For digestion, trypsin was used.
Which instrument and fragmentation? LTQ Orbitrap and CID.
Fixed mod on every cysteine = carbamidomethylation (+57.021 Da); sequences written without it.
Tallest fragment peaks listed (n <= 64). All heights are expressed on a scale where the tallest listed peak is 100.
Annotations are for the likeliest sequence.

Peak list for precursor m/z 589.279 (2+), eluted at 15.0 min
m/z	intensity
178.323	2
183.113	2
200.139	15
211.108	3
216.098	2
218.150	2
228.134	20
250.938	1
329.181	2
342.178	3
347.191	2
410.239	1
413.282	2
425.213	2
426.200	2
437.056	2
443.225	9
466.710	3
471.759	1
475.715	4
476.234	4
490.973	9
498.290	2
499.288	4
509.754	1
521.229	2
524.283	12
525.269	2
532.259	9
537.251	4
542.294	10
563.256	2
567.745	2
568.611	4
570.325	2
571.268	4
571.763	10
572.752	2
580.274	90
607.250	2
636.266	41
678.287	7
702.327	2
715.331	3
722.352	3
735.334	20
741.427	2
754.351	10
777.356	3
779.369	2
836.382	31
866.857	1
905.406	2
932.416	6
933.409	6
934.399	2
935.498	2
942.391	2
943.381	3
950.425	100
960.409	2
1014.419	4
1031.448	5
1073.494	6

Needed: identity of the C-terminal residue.
Residue: lysine (K).

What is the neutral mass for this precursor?
The expression (m/z − 1.00728) × 2 evaluates to 1176.543 Da.

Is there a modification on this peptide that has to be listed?
No modifications to list.

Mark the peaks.
a2 at 200.139 | b2-17 at 211.108 | internal-NT at 216.098 | y2 at 218.150 | b2 at 228.134 | y3-18 at 329.181 | b3 at 342.178 | y3 at 347.191 | b4-18 at 425.213 | b4-17 at 426.200 | b4 at 443.225 | y8-18^2+ at 466.710 | y8^2+ at 475.715 | y4 at 476.234 | b5-18 at 524.283 | b5-17 at 525.269 | y9^2+ at 532.259 | b5 at 542.294 | prec-18^2+ at 580.274 | y5 at 636.266 | b6 at 702.327 | y6 at 735.334 | y7 at 836.382 | y8-18 at 932.416 | b8-18 at 942.391 | b8-17 at 943.381 | y8 at 950.425 | b8 at 960.409 | b9-17 at 1014.419 | b9 at 1031.448

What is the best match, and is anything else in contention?
NLNTVCEEAK
Confidence in the match: confident, 99%

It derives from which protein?
Lipoyl synthase (lipA, P65285), residues 36 to 45.

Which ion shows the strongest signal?
m/z: 950.425 | Ion: y8 | Description: the last 8 residues (NTVCEEAK), charge 1+

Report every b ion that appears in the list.
b2, b3, b4, b5, b6, b8 and b9.